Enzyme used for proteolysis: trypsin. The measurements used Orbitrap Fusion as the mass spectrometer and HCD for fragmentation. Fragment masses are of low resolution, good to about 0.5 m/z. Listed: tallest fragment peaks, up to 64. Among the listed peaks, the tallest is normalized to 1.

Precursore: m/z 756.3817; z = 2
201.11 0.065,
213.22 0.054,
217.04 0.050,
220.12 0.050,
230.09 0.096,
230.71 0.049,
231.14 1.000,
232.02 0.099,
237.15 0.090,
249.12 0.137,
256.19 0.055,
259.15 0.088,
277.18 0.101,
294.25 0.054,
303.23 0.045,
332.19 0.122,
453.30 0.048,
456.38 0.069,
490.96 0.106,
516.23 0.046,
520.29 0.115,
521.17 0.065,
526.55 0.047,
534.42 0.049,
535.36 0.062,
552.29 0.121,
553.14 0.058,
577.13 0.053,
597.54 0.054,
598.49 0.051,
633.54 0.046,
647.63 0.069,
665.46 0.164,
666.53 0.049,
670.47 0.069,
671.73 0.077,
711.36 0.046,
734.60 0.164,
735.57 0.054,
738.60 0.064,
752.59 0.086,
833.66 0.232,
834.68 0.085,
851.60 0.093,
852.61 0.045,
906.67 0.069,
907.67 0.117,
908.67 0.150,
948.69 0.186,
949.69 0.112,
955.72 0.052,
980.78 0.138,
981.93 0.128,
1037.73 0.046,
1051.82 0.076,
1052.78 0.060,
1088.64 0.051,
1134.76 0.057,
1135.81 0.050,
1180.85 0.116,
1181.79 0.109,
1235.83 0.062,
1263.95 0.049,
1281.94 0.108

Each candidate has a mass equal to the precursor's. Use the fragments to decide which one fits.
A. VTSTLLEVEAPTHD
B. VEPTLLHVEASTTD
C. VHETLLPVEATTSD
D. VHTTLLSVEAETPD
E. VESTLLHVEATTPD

VHTTLLSVEAETPD (D).

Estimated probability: 99%
Peaks accounted for: 213.22 [y2-H2O], 231.14 [y2], 237.15 [b2], 332.19 [y3], 490.96 [b9++], 534.42 [b5-H2O], 552.29 [b5], 553.14 [b5 iso1], 647.63 [b6-H2O], 665.46 [b6], 666.53 [b6 iso1], 734.60 [b7-H2O], 735.57 [b7-H2O iso1], 752.59 [b7], 833.66 [b8-H2O], 834.68 [b8-H2O iso1], 851.60 [b8], 852.61 [b8 iso1], 980.78 [b9], 1051.82 [b10], 1052.78 [b10 iso1], 1180.85 [b11], 1181.79 [b11 iso1], 1281.94 [b12]